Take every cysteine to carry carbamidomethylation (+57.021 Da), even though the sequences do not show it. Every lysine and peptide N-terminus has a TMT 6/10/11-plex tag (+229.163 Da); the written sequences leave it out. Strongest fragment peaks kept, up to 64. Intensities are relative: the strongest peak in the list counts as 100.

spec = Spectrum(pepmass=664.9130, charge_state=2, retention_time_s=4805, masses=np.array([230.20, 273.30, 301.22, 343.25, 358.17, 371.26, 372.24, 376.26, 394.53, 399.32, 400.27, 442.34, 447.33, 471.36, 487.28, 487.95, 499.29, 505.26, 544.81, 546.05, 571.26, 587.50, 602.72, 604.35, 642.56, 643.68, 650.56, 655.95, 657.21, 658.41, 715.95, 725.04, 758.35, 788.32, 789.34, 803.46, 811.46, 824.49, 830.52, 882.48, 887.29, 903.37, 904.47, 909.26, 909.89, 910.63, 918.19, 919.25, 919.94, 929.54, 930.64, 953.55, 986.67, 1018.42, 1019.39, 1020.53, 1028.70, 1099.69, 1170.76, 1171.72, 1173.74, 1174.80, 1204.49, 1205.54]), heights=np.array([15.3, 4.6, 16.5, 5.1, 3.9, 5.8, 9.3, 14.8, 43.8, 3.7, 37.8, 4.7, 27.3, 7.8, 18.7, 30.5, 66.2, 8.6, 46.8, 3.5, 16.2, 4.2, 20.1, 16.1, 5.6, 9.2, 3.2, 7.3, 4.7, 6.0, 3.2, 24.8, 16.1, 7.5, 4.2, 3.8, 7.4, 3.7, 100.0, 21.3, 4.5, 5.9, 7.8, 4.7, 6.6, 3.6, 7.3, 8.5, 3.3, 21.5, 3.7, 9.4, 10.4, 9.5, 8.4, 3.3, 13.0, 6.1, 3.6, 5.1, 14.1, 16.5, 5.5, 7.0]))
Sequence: AVVPEVEK
Assignment confidence: 0.99
Next best: none close
PTMs: only the fixed ones; Formula: C55[13C]8H107N11[15N]2O17; Error: -0.2 ppm; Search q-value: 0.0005
What each peak is: 273.30 a1; 301.22 b1; 372.24 a2; 376.26 y1; 400.27 b2; 471.36 a3; 487.28 y2-H2O; 499.29 b3; 505.26 y2; 604.35 y3; 655.95 parent-H2O^2; 824.49 b6; 830.52 y5; 929.54 y6; 930.64 y6 iso1; 953.55 b7; 1028.70 y7

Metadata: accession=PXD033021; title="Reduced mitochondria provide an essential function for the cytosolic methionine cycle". Organism(s): Paratrimastix pyriformis. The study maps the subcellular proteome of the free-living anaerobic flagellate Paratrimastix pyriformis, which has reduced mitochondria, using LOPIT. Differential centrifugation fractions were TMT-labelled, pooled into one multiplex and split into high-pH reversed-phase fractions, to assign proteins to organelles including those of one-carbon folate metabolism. The sample: material: cells; tmt channels: differential centrifugation subcellular fractions (LOPIT). Proteolysis: trypsin. The instrument in this experiment was Orbitrap Fusion; ions were fragmented by CID. Fragment masses are of low resolution, good to about 0.5 m/z.